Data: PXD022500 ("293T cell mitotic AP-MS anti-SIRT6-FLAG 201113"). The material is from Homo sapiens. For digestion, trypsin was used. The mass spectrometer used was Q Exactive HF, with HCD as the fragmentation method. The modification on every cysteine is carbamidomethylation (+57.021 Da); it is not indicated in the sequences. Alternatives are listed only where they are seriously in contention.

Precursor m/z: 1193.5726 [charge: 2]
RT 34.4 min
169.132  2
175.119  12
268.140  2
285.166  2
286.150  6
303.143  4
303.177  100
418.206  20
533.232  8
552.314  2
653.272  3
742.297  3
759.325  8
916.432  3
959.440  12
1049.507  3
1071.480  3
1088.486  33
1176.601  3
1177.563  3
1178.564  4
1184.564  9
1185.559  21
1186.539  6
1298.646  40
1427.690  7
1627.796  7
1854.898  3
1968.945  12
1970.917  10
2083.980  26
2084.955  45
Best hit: VGAGAGAAPFREVDEISPEDDQR (0.90)
Formula: C100H156N30O38; Calculated monoisotopic mass: 2385.1197 Da; Matched intensity: 84%; Backbone bonds with an ion: 8 of 22; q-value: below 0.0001; Taxon: Homo sapiens
Marked peaks: {"y1": 175.119, "y2-18": 285.166, "y2-17": 286.150, "y2": 303.177, "y3": 418.206, "y4": 533.232, "y6-17": 742.297, "y6": 759.325, "y15^2+": 916.432, "y8": 959.440, "y9": 1088.486, "p-18^2+": 1184.564, "b14": 1298.646, "b15": 1427.690, "b17": 1627.796, "b20": 1968.945, "b21": 2083.980, "y19-17": 2084.955}